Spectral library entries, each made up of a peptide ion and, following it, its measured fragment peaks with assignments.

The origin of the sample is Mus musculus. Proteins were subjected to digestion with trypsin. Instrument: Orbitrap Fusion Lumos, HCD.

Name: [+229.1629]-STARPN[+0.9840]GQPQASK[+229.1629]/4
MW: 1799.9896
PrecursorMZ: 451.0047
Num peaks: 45
120.410 4
134.060 4
136.771 4
146.715 4
161.408 4
161.526 4
172.238 4
178.200 57
178.206 20
184.033 4
192.890 5
223.880 6
226.118 9 QP internal
230.170 17 whole tag
321.931 5
323.198 7 b4++
335.611 6
335.666 6
335.682 5
371.719 9
376.276 33 y1
380.236 8 y5++
380.729 10
429.238 100 b6++
443.751 8
447.314 6
457.749 47 b7++
463.308 57 y2
465.709 5
466.262 22
499.267 7
507.780 57
513.266 34 b8-NH3++
521.778 76 b8++
534.345 56 y3
578.816 12 y9++
620.837 8
627.367 6
628.361 13 b4-NH3
645.377 22
1129.119 5
1166.312 6
1277.049 5
1329.777 6
1723.529 7
Conf.: very strong

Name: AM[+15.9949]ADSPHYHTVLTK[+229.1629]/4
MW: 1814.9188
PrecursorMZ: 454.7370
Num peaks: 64
136.076 4 imm. Y
138.055 64
141.066 4
155.081 15 b2-CH4SO
157.133 3
159.076 3 AD-CO internal
173.128 6 TV-CO internal
178.201 15
187.071 5 AD internal
191.085 4 a2
201.123 3 TV internal
202.053 8
207.124 4 PH-CO internal
219.080 13 b2
221.103 4
230.170 20 whole tag
235.119 12 PH internal
273.135 7 HY-CO internal
301.130 14 HY internal
312.144 5
331.648 4
341.145 3 b4-CH4SO
372.845 4
376.276 59 y1
384.166 5
390.675 3
398.182 3 PHY internal
420.178 4
428.178 5 b5-CH4SO
433.297 3
437.179 4 DSPH internal
446.191 4
459.313 4 y2-H2O
467.712 5
477.323 100 y2
478.189 3
481.709 5
487.308 8
487.710 3
489.291 3
499.711 3
505.318 10
508.215 7
523.228 6
572.396 8 y3-H2O
590.407 59 y3
600.241 5
618.277 4
643.283 6
662.289 6 b7-CH4SO
671.278 7
689.475 11 y4
705.310 4
772.511 3 y5-H2O
780.341 8
790.522 9 y5
797.356 5
808.336 9
820.336 5
825.352 7 b8-CH4SO
891.372 11
909.384 4
909.571 4 y6-H2O
927.580 5 y6
Conf.: very strong

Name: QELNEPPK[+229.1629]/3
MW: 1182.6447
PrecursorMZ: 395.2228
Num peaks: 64
120.081 4
166.061 4
167.081 3
175.119 5
178.198 15
178.205 37
181.097 3
183.113 3
186.153 4
188.160 4
197.104 2
212.103 12
213.087 3
221.103 3
225.123 4
226.082 6 NE-H2O internal
228.134 10 LN internal
229.167 3
230.113 8 a2
230.170 58 whole tag
237.168 7 y2++
240.098 20 b2-H2O
241.082 7 b2-NH3
244.093 4 NE internal
248.181 3
249.098 4
258.109 11 b2
267.109 4
271.803 2
285.695 5 y3++
301.207 6
308.160 7
319.210 3
326.172 3
344.214 3
353.182 6 b3-H2O
354.166 5 b3-NH3
357.176 3 ELN internal
370.207 2
371.192 8 b3
372.245 4
376.276 75 y1
380.139 3
429.272 3
439.230 3
447.313 8
467.224 12 b4-H2O
473.302 5
473.328 100 y2
473.355 3
485.236 4 b4
486.268 3
487.271 27
544.293 26
544.366 19
564.559 3
568.272 3
596.268 4 b5-H2O
597.248 4 b5-NH3
663.985 2
685.321 3
747.468 2
1139.680 3
1161.258 2
Conf.: very strong

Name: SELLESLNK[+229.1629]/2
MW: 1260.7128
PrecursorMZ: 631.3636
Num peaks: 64
120.081 2
154.050 3
171.076 5
173.128 3 SL-CO internal
178.202 13
189.087 29 a2
197.129 2
199.071 5 b2-H2O
199.181 14 LL-CO internal
201.124 2 SL internal
215.139 7 EL-CO internal
217.082 100 b2
221.128 2
225.123 2 EL-H2O internal
227.175 10 LL internal
230.170 39 whole tag
232.140 6
243.134 14 EL internal
266.150 2
284.160 3
285.144 5
294.145 2
302.171 3 a3
312.155 13 b3-H2O
313.243 4
328.114 3
330.166 51 b3
330.270 2
338.208 2 ELL-H2O internal
346.125 3
356.218 3 ELL internal
376.276 36 y1
381.177 4
397.245 2
398.230 2
399.188 4
415.255 2 a4
425.239 3 b4-H2O
441.198 2
443.250 4 b4
459.210 2
473.292 10 y2-NH3
489.315 2
490.319 72 y2
512.271 2
574.303 2
586.376 2 y3-NH3
603.403 32 y3
672.424 4 y4-H2O
673.409 5 y4-NH3
690.434 90 y4
723.381 5
723.715 4
724.051 3
801.467 19 y5-H2O
802.455 4 y5-NH3
819.477 68 y5
914.551 3 y6-H2O
915.537 2 y6-NH3
932.560 24 y6
1030.588 2
1045.644 4 y7
1103.593 3
1106.604 3
Conf.: very strong

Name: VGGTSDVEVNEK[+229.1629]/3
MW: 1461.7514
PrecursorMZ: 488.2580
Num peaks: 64
157.097 6 b2
159.076 4 GT internal
169.097 4
178.202 8
183.113 11
187.108 5
198.087 3 GGT-H2O internal
201.123 7 VE-CO internal
211.108 3 VE-H2O internal
214.119 8 b3
216.098 9 GGT internal
226.082 4
229.118 8 VE internal
230.170 28 whole tag
244.157 4 y2-H2O++
271.660 4
285.119 4
286.103 5 TSD-H2O internal
292.174 5
293.158 4
297.156 6 b4-H2O
302.135 6 SDV internal
304.114 4 TSD internal
313.244 7
315.166 5 b4
343.125 6
344.145 3 DVE internal
361.135 7 GTSD internal
376.276 76 y1
382.136 13
384.188 4 b5-H2O
400.146 17
418.157 11
431.177 4 SDVE internal
454.193 5
471.219 5
472.204 8 EVNE internal
481.204 16
499.215 21 b6-H2O
505.318 56 y2
515.303 3
517.225 27 b6
570.288 4
571.272 5
580.273 4
584.324 5
588.298 5 a7
598.283 9 b7-H2O
601.350 4 y3-H2O
602.335 43 y3-NH3
610.246 5
616.294 6 b7
619.361 100 y3
628.257 7
630.329 18
646.267 7
701.403 16 y4-NH3
718.429 26 y4
727.325 7 b8-H2O
745.335 6 b8
812.434 9
829.461 5 y5-H2O
830.445 9 y5-NH3
847.471 10 y5
Conf.: very strong